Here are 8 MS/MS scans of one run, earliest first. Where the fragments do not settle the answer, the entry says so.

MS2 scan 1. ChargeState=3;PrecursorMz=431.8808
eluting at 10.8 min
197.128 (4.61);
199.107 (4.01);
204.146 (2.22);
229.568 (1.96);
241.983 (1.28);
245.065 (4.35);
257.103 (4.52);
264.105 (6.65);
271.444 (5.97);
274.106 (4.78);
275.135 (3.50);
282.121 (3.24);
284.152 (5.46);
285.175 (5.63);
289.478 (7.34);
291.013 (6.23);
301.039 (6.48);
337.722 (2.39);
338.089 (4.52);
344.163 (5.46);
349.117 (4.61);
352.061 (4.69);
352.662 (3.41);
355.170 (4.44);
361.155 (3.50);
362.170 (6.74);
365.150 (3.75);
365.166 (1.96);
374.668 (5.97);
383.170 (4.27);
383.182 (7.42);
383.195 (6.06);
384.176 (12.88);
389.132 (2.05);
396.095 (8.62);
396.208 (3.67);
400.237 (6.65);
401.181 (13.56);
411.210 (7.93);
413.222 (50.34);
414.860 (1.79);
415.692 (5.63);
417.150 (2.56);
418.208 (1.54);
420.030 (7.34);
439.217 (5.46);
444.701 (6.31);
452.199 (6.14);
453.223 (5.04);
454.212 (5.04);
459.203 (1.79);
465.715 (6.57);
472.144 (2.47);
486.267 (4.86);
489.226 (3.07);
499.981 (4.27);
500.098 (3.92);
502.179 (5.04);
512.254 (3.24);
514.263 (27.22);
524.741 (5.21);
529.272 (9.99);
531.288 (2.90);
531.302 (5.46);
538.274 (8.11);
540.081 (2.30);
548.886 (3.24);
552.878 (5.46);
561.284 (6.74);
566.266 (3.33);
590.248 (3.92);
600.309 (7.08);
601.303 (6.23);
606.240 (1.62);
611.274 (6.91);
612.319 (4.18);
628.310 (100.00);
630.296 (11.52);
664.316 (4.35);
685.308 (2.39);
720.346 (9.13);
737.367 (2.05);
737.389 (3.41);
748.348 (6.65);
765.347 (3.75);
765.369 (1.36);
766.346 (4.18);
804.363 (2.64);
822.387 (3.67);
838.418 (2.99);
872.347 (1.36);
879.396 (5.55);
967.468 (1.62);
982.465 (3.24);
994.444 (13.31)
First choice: RDELNHTGSHK (85%)
Assigned peaks:
m/z 282.12: internal GSH
m/z 374.67: b6-NH3^2
m/z 383.17: b3-H2O
m/z 383.18: b6^2
m/z 401.18: b3
m/z 453.22: b8-H2O^2
m/z 486.27: a4
m/z 512.25: y5-NH3
m/z 514.26: b4
m/z 529.27: y5
m/z 600.31: a5
m/z 611.27: b5-NH3
m/z 628.31: b5
m/z 737.37: a6
m/z 748.35: b6-NH3
m/z 765.37: b6

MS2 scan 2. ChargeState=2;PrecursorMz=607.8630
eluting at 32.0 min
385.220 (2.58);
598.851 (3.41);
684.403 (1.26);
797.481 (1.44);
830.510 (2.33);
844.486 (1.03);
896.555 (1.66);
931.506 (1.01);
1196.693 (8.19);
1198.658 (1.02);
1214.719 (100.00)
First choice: RLDSVLIVSGR (90%)
Assigned peaks:
m/z 385.22: b3
m/z 684.40: b6
m/z 797.48: b7
m/z 830.51: y8
m/z 896.56: b8
m/z 1214.72: precursor

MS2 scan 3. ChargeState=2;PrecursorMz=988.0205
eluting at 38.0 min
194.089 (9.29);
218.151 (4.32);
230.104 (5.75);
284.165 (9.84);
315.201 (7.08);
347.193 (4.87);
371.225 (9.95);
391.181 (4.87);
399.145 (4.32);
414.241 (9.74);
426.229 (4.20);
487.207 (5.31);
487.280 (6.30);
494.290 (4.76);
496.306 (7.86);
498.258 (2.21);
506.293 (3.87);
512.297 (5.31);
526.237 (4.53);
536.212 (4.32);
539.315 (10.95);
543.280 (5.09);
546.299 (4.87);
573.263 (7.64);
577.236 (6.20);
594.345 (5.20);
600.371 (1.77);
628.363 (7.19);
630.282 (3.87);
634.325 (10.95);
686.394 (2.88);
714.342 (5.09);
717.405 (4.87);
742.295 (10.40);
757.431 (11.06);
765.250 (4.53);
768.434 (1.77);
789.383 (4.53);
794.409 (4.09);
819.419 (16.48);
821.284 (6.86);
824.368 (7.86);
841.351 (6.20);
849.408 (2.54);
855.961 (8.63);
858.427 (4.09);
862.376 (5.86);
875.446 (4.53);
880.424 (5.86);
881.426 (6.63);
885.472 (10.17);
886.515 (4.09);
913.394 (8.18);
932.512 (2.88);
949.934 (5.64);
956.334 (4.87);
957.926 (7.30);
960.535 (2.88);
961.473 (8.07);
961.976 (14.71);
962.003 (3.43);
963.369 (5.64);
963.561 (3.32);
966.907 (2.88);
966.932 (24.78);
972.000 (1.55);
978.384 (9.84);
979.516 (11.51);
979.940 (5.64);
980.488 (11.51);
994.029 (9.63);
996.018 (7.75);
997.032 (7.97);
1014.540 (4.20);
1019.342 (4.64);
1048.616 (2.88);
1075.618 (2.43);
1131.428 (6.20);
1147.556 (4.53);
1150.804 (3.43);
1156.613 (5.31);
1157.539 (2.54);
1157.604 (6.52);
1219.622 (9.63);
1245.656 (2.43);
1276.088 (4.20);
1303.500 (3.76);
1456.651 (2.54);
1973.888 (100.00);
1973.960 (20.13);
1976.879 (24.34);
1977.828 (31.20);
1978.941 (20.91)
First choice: SAALTLAQETGLSVSDVNAK (90%)
Assigned peaks:
m/z 218.15: y2
m/z 414.24: y4-NH3
m/z 426.23: b5-H2O
m/z 539.32: b6-H2O
m/z 600.37: a7
m/z 628.36: b7
m/z 819.42: y8
m/z 885.47: b9
m/z 932.51: y9
m/z 979.52: precursor-NH3^2
m/z 1156.61: b12
m/z 1219.62: y12

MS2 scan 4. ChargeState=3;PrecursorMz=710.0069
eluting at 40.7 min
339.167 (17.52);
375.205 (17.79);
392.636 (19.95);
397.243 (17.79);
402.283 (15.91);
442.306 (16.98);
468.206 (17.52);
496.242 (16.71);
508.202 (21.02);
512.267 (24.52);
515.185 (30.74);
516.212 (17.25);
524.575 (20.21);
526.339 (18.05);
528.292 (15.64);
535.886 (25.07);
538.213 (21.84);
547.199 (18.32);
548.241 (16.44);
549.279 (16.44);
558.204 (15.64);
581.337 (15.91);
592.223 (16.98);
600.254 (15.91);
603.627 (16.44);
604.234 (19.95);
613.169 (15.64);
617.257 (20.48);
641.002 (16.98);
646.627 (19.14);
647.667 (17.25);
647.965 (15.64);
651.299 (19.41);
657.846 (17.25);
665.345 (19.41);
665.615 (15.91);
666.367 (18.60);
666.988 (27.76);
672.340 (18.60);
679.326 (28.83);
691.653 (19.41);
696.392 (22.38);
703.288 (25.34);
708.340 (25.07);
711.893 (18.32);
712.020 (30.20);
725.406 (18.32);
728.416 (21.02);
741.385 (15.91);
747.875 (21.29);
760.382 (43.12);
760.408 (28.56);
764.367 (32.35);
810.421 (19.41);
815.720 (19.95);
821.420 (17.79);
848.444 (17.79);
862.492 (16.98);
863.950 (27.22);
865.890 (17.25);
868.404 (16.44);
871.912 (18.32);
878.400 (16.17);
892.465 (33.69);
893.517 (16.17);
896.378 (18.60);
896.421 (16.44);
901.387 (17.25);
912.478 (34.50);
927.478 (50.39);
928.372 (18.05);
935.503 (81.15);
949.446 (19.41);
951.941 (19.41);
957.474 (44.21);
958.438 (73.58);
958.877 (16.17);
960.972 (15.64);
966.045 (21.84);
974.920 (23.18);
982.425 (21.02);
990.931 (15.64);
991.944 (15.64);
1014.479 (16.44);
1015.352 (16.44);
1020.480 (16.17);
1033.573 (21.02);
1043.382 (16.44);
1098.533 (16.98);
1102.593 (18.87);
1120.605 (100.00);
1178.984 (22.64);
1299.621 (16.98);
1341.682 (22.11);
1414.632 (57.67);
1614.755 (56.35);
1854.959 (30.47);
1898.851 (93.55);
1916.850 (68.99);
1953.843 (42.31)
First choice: LVWDSLDSDWTGQLHAER (99%)
Assigned peaks:
m/z 375.21: y3
m/z 512.27: y4
m/z 549.28: y9^2
m/z 764.37: y13^2
m/z 810.42: y7
m/z 868.40: b15-H2O^2
m/z 949.45: y16-H2O^2
m/z 958.44: y16^2
m/z 1299.62: y11
m/z 1414.63: y12
m/z 1614.76: y14
m/z 1898.85: y16-NH3

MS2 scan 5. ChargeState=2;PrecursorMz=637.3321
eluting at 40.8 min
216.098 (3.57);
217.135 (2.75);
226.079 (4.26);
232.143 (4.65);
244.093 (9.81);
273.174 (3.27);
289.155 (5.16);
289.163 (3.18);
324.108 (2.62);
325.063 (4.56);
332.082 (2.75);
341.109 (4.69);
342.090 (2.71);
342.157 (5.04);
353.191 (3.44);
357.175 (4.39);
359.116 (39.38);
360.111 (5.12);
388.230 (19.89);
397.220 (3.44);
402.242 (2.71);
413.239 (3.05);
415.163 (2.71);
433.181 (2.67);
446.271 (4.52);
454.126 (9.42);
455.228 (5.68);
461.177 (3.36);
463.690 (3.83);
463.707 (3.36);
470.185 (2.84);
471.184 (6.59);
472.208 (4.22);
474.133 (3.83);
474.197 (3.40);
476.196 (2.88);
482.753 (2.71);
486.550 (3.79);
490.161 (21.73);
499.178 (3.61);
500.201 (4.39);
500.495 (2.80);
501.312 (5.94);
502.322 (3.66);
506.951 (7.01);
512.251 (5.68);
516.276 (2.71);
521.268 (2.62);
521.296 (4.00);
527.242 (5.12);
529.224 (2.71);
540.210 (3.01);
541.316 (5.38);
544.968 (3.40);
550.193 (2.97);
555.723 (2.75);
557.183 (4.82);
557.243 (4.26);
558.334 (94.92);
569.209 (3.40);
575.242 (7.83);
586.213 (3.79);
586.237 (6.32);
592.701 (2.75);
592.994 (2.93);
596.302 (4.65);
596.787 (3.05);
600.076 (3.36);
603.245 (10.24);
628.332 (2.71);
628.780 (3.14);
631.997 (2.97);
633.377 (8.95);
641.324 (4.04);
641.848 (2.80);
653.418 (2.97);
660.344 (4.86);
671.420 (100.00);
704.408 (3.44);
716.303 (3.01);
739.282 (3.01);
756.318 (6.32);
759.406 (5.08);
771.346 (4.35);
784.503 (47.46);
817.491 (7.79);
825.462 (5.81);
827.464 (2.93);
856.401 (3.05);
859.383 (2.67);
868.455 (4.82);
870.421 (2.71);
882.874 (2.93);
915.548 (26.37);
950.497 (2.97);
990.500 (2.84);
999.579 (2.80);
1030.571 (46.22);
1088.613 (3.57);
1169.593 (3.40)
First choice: NEDMILGLVGGR (99%)
Assigned peaks:
m/z 216.10: a2
m/z 226.08: b2-H2O
m/z 232.14: y2
m/z 244.09: b2
m/z 289.16: y3
m/z 341.11: b3-H2O
m/z 342.09: b3-NH3
m/z 359.12: b3
m/z 388.23: y4
m/z 490.16: b4
m/z 501.31: y5
m/z 541.32: y6-NH3
m/z 558.33: y6
m/z 586.21: b5-NH3
m/z 603.25: b5
m/z 628.33: precursor-H2O^2
m/z 671.42: y7
m/z 756.32: b7-NH3
m/z 784.50: y8
m/z 915.55: y9
m/z 1030.57: y10

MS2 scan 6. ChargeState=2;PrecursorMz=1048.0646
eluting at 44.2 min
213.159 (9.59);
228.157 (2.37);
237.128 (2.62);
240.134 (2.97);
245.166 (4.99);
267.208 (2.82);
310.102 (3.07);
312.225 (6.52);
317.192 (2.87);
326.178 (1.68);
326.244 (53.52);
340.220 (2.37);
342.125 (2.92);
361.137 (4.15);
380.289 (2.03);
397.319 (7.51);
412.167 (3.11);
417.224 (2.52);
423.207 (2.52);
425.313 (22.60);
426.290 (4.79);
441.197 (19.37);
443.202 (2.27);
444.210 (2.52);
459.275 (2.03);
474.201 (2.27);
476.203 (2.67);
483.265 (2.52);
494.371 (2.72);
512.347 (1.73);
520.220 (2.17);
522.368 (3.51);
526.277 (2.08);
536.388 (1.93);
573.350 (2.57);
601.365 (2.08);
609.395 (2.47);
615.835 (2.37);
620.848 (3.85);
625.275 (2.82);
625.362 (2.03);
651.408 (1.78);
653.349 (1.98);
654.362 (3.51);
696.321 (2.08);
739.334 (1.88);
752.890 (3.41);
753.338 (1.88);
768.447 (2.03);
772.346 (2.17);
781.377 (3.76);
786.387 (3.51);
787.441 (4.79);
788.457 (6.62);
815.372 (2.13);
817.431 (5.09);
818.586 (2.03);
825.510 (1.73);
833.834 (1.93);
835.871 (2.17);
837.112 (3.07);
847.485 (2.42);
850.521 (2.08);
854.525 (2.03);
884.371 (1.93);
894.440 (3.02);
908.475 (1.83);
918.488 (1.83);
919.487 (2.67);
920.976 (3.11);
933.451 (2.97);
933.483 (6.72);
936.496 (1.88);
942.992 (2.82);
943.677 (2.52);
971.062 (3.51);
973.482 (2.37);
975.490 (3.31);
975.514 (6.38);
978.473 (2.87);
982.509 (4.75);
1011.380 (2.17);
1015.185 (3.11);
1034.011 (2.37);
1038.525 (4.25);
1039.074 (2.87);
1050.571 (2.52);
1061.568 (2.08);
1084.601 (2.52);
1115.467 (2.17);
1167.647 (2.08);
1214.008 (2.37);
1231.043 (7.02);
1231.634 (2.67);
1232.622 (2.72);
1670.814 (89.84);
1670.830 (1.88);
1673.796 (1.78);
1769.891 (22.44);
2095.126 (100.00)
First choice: LVLVPIDDPSAGMGASLAAAAR (90%)
Assigned peaks:
m/z 213.16: b2
m/z 317.19: y3
m/z 326.24: b3
m/z 397.32: a4
m/z 425.31: b4
m/z 441.20: internal PIDD
m/z 459.28: y5
m/z 494.37: a5
m/z 522.37: b5
m/z 787.44: y9
m/z 847.49: b8-H2O
m/z 918.49: y10
m/z 933.48: y20-NH3^2
m/z 975.51: y11
m/z 982.51: y21-H2O^2
m/z 1039.07: precursor-H2O^2
m/z 1670.81: y18
m/z 1769.89: y19
m/z 2095.13: precursor

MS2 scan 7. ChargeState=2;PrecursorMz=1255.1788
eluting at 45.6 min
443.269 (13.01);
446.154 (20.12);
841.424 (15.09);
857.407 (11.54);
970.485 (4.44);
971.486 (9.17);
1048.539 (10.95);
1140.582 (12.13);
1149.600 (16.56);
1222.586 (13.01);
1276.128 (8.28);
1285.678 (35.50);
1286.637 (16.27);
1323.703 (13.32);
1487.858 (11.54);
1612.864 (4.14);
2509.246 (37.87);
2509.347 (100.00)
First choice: IVLVDDDAEAVNVVTAEVTLAPGAK (60%)
Assigned peaks:
m/z 443.27: y5
m/z 841.42: b8
m/z 970.49: b9
m/z 1140.58: b11
m/z 2509.35: precursor

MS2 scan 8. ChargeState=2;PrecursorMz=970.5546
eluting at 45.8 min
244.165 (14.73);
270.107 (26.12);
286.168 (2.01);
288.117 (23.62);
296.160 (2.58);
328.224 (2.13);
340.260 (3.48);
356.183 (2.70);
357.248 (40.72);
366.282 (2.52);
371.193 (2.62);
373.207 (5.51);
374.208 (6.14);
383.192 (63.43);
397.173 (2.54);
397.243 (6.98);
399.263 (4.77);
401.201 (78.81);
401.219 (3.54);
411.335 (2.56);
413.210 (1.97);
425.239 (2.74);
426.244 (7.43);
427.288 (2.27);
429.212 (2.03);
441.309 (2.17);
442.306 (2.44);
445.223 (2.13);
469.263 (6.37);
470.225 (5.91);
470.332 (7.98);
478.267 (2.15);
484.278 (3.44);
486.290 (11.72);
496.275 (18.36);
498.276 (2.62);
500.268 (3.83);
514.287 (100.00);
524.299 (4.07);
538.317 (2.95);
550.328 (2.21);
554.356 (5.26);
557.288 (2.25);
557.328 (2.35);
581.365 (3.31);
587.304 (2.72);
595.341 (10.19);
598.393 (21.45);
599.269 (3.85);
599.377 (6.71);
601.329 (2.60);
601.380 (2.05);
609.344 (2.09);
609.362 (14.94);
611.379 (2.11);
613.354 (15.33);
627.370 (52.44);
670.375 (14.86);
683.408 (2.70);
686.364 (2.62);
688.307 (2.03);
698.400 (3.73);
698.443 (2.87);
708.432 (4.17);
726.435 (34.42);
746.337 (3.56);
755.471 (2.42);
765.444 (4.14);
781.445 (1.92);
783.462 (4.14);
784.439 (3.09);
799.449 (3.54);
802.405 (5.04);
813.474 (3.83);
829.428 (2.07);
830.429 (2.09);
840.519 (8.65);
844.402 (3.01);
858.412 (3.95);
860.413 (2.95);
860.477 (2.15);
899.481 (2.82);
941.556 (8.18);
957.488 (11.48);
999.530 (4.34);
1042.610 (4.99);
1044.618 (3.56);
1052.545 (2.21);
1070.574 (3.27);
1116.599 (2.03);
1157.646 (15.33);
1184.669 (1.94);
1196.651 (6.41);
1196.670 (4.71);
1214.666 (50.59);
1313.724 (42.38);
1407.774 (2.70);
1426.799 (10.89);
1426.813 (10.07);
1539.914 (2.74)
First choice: DATLIIVGDTTLEQILPK (99%)
Assigned peaks:
m/z 244.17: y2
m/z 270.11: b3-H2O
m/z 288.12: b3
m/z 328.22: internal TLI
m/z 340.26: internal LII
m/z 357.25: y3
m/z 371.19: internal LEQ
m/z 373.21: a4
m/z 383.19: b4-H2O
m/z 399.26: internal ATLI
m/z 401.20: b4
m/z 441.31: internal TLII
m/z 470.33: y4
m/z 484.28: internal LEQI
m/z 486.29: a5
m/z 496.28: b5-H2O
m/z 514.29: b5
m/z 581.37: y5-NH3
m/z 598.39: y5
m/z 599.38: a6
m/z 609.36: b6-H2O
m/z 627.37: b6
m/z 698.44: a7
m/z 708.43: b7-H2O
m/z 726.44: b7
m/z 765.44: b8-H2O
m/z 783.46: b8
m/z 840.52: y7
m/z 941.56: y8
m/z 999.53: b10
m/z 1042.61: y9
m/z 1157.65: y10
m/z 1196.65: y11-H2O
m/z 1214.67: y11
m/z 1313.72: y12
m/z 1426.81: y13
m/z 1539.91: y14

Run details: Taxonomy: Caulobacter vibrioides NA1000. Proteolytic enzyme: trypsin. Acquisition was done on timsTOF Pro.